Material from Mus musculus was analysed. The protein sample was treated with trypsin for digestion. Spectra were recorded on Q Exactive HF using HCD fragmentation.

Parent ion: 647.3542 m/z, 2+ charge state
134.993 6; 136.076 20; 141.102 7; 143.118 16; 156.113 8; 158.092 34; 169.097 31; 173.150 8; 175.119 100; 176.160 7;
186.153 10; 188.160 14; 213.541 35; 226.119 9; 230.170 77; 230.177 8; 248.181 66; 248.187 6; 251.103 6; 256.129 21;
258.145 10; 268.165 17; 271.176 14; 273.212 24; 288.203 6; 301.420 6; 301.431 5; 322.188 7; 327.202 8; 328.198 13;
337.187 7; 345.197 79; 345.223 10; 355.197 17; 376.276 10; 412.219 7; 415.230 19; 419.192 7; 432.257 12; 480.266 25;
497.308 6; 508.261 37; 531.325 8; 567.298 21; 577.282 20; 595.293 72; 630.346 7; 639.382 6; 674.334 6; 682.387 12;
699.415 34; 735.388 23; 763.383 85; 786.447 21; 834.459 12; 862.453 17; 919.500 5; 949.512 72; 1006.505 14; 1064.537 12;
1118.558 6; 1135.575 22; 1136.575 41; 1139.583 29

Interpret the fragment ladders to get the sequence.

The neutral mass is 1292.694 Da for the 2+ precursor at m/z 647.3542.

y ladder, starting at 19.018 for water plus a proton, read from the C-terminus:
y1 175.119: +156.101 = R
y2 288.203: +113.084 = L/I
y3 345.223: +57.020 = G
y4 432.257: +87.034 = S
y5 531.325: +99.068 = V
y7 699.415: +168.090 = a gap that fits A + P (order open)
y8 786.447: +87.032 = S
y9 949.512: +163.065 = Y
Difference between MH+ and the last y ion: 344.19 = D with the terminal +229.16

b series (read from the N-terminus; start 1.007, a proton):
b1 345.197: +344.190 = D with the terminal +229.16
b2 508.261: +163.064 = Y
b3 595.293: +87.032 = S
b5 763.383: +168.090 = a gap that fits A + P (order open)
b6 862.453: +99.070 = V
b8 1006.505: +144.052 = a gap that fits G + S (order open)
Subtracting water and the last b ion from MH+: 269.19 = a gap that fits L/I + R (order open)

These singly charged ions give only part of the sequence: [TMT6plex]-DYS<168.090>VSGLR. I and L are not distinguished.

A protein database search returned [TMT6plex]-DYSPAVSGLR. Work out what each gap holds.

168.090 = PA (calculated 168.090)
Calculated mass 1292.693 Da; observed 1292.694 Da.

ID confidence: near certain
Labelled peaks: {"Imm-Y": 136.076, "int. PA-28": 141.102, "y1-17": 158.092, "int. PA": 169.097, "y1": 175.119, "intact tag": 230.170, "int. YS": 251.103, "int. SPA": 256.129, "int. AVS": 258.145, "int. PAV": 268.165, "y2-17": 271.176, "y2": 288.203, "y3-17": 328.198, "b1": 345.197, "y3": 345.223, "int. SPAV": 355.197, "int. PAVSG": 412.219, "y4-17": 415.230, "int. YSPA": 419.192, "y4": 432.257, "a2": 480.266, "b2": 508.261, "y5": 531.325, "a3": 567.298, "b3-18": 577.282, "b3": 595.293, "b4-18": 674.334, "y7-17": 682.387, "y7": 699.415, "a5": 735.388, "b5": 763.383, "y8": 786.447, "a6": 834.459, "b6": 862.453, "y9": 949.512, "b8": 1006.505}